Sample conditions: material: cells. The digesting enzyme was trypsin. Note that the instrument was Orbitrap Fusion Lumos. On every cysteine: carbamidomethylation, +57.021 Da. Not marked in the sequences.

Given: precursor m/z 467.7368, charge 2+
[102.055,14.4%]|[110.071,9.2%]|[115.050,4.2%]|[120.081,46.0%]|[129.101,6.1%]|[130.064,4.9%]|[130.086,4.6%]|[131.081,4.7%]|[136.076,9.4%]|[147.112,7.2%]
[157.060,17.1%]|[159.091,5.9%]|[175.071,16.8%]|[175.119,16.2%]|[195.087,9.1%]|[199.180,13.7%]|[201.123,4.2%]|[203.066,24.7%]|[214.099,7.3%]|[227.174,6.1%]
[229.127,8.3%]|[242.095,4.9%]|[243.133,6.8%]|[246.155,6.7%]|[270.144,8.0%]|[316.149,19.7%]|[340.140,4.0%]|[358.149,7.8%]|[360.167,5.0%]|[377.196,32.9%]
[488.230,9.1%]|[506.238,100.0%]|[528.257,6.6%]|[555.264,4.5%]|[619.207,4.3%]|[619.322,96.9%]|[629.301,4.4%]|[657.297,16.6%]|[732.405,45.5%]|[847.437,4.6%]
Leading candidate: SDLLEMAR - near certain
Modified residues: none
Formula: C38H67N11O14S
Precursor mass error: +0.1 ppm
Intensity explained: 68%
Peaks accounted for:
- 175.119: y1
- 246.155: y2
- 377.196: y3
- 506.238: y4
- 619.322: y5
- 732.405: y6
- 847.437: y7
- 203.066: b2
- 316.149: b3
- 229.127: y2-NH3
- 360.167: y3-NH3
- 488.230: y4-H2O
- 175.071: a2
- 199.180: internal LL-CO
- 227.174: internal LL
- 243.133: internal LE
- 102.055: imm. E